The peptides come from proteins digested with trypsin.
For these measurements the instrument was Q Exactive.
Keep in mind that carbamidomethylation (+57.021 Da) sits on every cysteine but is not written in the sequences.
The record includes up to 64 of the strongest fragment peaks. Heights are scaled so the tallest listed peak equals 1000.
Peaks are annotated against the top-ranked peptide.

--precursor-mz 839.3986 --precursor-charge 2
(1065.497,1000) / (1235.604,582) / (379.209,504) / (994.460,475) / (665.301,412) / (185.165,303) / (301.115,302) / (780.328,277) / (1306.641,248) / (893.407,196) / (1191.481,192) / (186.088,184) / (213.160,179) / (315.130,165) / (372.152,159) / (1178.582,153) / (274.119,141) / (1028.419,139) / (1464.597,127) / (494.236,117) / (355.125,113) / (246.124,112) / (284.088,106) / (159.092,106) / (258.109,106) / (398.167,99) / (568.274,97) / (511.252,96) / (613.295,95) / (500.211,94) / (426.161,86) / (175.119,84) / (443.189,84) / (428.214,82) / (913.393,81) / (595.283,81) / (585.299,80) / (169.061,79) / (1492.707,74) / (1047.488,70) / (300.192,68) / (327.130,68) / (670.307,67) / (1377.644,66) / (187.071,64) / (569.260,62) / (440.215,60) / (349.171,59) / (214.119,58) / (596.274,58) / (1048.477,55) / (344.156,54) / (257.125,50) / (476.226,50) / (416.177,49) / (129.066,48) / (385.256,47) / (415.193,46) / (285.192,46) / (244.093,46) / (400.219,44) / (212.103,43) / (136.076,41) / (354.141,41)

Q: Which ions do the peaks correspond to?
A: 175.119 y1, 379.209 y3, 494.236 y4, 665.301 y6, 780.328 y7, 893.407 y8, 994.460 y9, 1065.497 y10, 1178.582 y11, 1235.604 y12, 1306.641 y13, 1492.707 y15, 186.088 b2, 301.115 b3, 372.152 b4, 443.189 b5, 500.211 b6, 613.295 b7, 476.226 y4-H2O, 1047.488 y10-H2O, 1048.477 y10-NH3, 169.061 b2-NH3, 284.088 b3-NH3, 354.141 b4-H2O, 355.125 b4-NH3, 426.161 b5-NH3, 595.283 b7-H2O, 596.274 b7-NH3, 344.156 a4, 415.193 a5, 585.299 a7, 129.066 int AG, 187.071 int DA, 244.093 int QD, 258.109 int DAA, 315.130 int QDA

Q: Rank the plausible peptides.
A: GQDAAGIATIDGNN[Deamidated]GFR
How sure: near certain

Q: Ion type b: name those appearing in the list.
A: b2, b3, b4, b5, b6 and b7.

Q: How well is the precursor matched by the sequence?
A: Calculation gives m/z 839.3950, hence an error of +4.3 ppm.

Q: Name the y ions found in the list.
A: y1, y3, y4, y6, y7, y8, y9, y10, y11, y12, y13 and y15.